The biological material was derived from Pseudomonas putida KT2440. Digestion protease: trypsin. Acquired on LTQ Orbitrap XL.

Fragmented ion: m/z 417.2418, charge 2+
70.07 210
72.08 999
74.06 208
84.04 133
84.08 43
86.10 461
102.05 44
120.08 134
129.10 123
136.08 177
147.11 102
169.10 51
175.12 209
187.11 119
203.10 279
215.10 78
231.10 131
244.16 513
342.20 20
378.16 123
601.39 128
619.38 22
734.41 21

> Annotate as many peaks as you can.
147.11 y1 +K; 244.16 y2 +P; 619.38 y5 +YVI; 734.41 y6 +D; 215.10 b2 +VD; 378.16 b3 +Y; 129.10 y1-18; 187.11 a2; 70.07 immonium P; 72.08 immonium V; 84.08 immonium K-17; 86.10 immonium L/I; 136.08 immonium Y

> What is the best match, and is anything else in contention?
1. VDYVIPK 99%

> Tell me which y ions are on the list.
y1, y2, y5 and y6.

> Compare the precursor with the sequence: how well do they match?
The computed m/z is 417.2420; the error is therefore -0.5 ppm.

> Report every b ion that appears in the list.
b2 and b3.